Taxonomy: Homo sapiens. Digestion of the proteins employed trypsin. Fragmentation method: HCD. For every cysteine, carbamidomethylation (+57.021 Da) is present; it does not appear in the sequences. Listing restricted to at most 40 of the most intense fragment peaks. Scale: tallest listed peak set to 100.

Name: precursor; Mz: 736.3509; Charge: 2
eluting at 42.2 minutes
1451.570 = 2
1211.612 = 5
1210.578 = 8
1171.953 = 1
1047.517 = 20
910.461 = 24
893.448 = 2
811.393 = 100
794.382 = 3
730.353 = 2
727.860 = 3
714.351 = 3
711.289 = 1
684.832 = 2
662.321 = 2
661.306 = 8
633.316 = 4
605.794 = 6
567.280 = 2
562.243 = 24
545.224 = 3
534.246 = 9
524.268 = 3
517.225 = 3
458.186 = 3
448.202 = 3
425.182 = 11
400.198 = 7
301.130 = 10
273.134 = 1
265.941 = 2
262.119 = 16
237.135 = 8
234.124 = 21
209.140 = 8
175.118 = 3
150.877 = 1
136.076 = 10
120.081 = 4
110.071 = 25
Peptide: NFYHVPFGFGMR (0.99)
Molecular formula: C71H94N18O15S
Theoretical neutral mass: 1470.6867 Da
Bonds covered: 7 of 11
Source protein: Cytochrome P450 11B1, mitochondrial (CYP11B1, P15538)
Residues: 437-448
Species: Homo sapiens
Peak identities:
mz,ion
175.118,y(1)
567.280,y(5)
714.351,y(6)
811.393,y(7)
910.461,y(8)
1047.517,y(9)
524.268,y(9) 2+
1210.578,y(10)
605.794,y(10) 2+
262.119,b(2)
425.182,b(3)
562.243,b(4)
661.306,b(5)
893.448,y(8)-NH3
545.224,b(4)-NH3
234.124,a(2)
534.246,a(4)
633.316,a(5)
209.140,internal-HV-CO
237.135,internal-HV
273.134,internal-YH-CO
301.130,internal-YH
400.198,internal-YHV
110.071,imm. H
120.081,imm. F
136.076,imm. Y